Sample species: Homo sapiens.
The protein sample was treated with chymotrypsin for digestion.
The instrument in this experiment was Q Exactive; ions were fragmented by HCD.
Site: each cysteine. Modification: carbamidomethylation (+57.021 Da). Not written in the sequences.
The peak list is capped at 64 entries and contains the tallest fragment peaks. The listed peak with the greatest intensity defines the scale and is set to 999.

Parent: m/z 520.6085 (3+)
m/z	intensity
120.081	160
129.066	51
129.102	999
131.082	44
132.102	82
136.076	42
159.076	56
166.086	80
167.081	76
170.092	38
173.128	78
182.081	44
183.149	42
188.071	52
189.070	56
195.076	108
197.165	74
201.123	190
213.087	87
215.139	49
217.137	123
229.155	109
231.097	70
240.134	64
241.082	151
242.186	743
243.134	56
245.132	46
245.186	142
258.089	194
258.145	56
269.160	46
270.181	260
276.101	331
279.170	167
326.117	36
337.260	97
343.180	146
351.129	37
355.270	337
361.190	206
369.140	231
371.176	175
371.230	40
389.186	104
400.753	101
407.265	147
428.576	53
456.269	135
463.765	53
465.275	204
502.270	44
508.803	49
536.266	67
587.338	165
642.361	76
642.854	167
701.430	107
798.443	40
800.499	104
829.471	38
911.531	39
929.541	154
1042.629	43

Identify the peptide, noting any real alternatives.
1) EEQMIEVGRKDLL [99%]

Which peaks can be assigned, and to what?
y1 (132.102) | a2 (231.097) | b2-H2O (241.082) | y2 (245.186) | b3-H2O (369.140) | y7(2+) (400.753) | y8-H2O(2+) (456.269) | y8(2+) (465.275) | y10(2+) (587.338) | y11-H2O(2+) (642.361) | y11-NH3(2+) (642.854) | y6 (701.430) | y7 (800.499) | y8-H2O (911.531) | y8 (929.541) | y9 (1042.629)